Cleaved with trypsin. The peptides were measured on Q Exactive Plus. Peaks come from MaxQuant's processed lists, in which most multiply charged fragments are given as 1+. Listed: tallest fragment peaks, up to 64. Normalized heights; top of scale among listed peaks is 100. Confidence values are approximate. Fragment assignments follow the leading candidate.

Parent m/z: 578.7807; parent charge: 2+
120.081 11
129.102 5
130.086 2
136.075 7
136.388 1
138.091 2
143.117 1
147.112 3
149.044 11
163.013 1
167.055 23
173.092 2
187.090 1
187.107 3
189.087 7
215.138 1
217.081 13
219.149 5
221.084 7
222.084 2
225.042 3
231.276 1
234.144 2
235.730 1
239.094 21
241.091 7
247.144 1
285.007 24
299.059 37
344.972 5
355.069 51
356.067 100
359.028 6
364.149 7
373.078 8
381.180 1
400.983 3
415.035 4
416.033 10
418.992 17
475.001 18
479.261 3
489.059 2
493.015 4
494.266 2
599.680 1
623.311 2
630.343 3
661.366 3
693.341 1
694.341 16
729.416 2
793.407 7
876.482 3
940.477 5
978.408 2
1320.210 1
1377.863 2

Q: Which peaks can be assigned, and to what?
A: y1 (147.11) | y2 (234.14) | y3 (381.18) | y4 (494.27) | y5 (623.31) | y6 (694.34) | y7 (793.41) | y8 (940.48) | b2 (217.08) | b3 (364.15) | y1-H2O (129.10) | y1-NH3 (130.09) | y6-CH4SO (630.34) | y7-CH4SO (729.42) | y8-CH4SO (876.48) | a2 (189.09) | Imm-F (120.08)

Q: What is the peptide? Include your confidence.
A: SEFVAELM[Oxidation]SK (prob. 0.99)

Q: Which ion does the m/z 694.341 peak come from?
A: It is y6 at m/z 694.341: the last 6 residues (AELMSK), charge 1+.

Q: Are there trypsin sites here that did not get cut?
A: Missed sites: 0.

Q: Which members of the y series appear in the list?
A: y1, y2, y3, y4, y5, y6, y7 and y8.